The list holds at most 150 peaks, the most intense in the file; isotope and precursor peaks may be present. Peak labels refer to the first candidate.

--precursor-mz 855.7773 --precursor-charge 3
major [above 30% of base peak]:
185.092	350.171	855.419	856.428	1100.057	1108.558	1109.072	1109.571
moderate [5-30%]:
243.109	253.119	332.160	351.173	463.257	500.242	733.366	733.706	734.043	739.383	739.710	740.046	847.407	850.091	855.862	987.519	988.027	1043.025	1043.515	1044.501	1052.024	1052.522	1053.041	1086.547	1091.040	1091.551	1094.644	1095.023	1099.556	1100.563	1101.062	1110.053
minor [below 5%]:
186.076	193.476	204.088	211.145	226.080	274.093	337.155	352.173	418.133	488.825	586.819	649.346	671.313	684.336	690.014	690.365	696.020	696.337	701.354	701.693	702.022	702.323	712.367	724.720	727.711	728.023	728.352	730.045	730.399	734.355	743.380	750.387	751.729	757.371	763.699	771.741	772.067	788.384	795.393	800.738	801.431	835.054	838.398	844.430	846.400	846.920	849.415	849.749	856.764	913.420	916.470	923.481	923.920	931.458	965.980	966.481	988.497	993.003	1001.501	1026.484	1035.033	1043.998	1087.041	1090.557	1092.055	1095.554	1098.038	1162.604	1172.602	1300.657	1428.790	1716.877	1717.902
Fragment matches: 185.09 [int. PS]; 211.15 [int. LP]; 226.08 [b2-NH3]; 243.11 [b2]; 253.12 [y2]; 332.16 [y3-H2O]; 350.17 [y3]; 351.17 [y3 13C]; 352.17 [y3 13C2]; 463.26 [y4]; 500.24 [b4]; 586.82 [b10++]; 750.39 [y7]; 847.41 [y8-H2O]; 913.42 [b8-H2O]; 931.46 [b8]; 965.98 [b17++]; 966.48 [b17++ 13C]; 993.00 [b18-NH3++]; 1001.50 [b18++]; 1043.03 [b19-H2O++]; 1043.52 [b19-NH3++]; 1052.02 [b19++]; 1052.52 [b19++ 13C]; 1053.04 [b19++ 13C2]; 1098.04 [y20++]; 1099.56 [b20-H2O++]; 1100.06 [b20-NH3++]; 1100.56 [b20-NH3++ 13C]; 1101.06 [b20-NH3++ 13C2]; 1108.56 [b20++]; 1109.07 [b20++ 13C]; 1109.57 [b20++ 13C2]; 1172.60 [b10]; 1300.66 [b11]; 1428.79 [b12]
ID: NQKESSKEKIQKSKGDDATLPSF
Certainty: 99%
Close rivals: none found
Monoisotopic mass: 2564.3082 Da
Backbone bonds with an ion: 13 of 22
Protein's organism: Homo sapiens
Stretches of unproven order: N1-Q2, S5-E8, K9-I10, S13-D16, S22-F23

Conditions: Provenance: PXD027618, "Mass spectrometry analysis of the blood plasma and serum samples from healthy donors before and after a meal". Sample species: Homo sapiens. Experimental condition: material: blood serum; clinical group: healthy; extract: endogenous peptides (below 10 kDa ultrafiltrate, C18 desalted). Enzyme: none (no digestion step). Recorded on Q Exactive HF.